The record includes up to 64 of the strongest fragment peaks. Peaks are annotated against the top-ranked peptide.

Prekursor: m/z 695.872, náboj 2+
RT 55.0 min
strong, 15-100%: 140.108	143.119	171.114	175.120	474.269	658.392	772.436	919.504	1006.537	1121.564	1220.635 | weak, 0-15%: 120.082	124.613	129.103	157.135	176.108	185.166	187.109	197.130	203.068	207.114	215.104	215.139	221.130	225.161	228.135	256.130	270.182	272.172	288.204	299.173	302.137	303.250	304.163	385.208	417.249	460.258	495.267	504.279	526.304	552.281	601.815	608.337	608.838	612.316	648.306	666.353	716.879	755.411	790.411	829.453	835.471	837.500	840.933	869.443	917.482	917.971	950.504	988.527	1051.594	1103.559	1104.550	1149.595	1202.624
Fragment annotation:
mz,ion
175.12,y1
304.16,y2
417.25,y3
474.27,y4
658.39,y5
772.44,y6
919.50,y7
460.26,y7++
1006.54,y8
1121.56,y9
1220.64,y10
171.11,b2
270.18,b3
385.21,b4
917.48,b8
755.41,y6-NH3
988.53,y8-H2O
1103.56,y9-H2O
552.28,y9-H2O++
1202.62,y10-H2O
601.82,y10-H2O++
143.12,a2
187.11,internal VD-CO
203.07,internal DS
215.10,internal VD
299.17,internal NK(prop)
302.14,internal VDS
120.08,imm F
Assignment: GLVDSFNK(prop)GLER - highly likely
Modified residues: propionylation on K8
Chemical formula: C61H99N17O20
Monoisotopic mass: 1389.7252 Da
Bonds covered: 10 of 11
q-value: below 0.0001
Species: Homo sapiens
Order taken from the database: G1-L2

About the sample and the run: The sample was prepared from Homo sapiens. Conditions of this sample: strain: U2OS; material: cells (histone gel bands from total extract). The protease here was trypsin. MS/MS on Q Exactive HF, fragmentation by HCD.